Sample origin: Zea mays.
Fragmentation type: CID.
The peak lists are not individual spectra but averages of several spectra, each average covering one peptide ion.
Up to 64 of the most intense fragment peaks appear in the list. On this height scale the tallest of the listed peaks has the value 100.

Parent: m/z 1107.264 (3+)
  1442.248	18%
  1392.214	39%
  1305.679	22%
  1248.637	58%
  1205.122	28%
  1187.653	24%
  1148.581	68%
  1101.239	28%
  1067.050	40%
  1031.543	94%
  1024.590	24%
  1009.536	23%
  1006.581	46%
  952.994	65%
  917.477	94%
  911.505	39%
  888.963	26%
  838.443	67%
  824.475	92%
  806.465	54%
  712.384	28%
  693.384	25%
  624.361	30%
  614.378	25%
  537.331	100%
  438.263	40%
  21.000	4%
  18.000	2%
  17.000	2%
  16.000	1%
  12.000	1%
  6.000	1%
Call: LNPLVSSLSLYDIAGTPGVAADVSHIN[Deamidated]SPALVK [probable]
Modified residues: deamidation on N27
Calculated monoisotopic mass: 3318.7711 Da
Matched intensity: 96%
Bonds covered: 14 of 32
Interpreted peaks:
438.263	b4
537.331	b5
614.378	y6
624.361	b6
693.384	b7-H2O
712.384	y7-NH3
806.465	b8-H2O
824.475	b8
838.443	y17++
888.963	y18++
911.505	b9
917.477	y19++
952.994	y20++
1006.581	b10-H2O
1009.536	y21++
1024.590	b10
1031.543	y31+++
1067.050	y22++
1101.239	p-H2O+++
1148.581	y23++
1187.653	b11
1205.122	y24++
1248.637	y25++
1392.214	y28++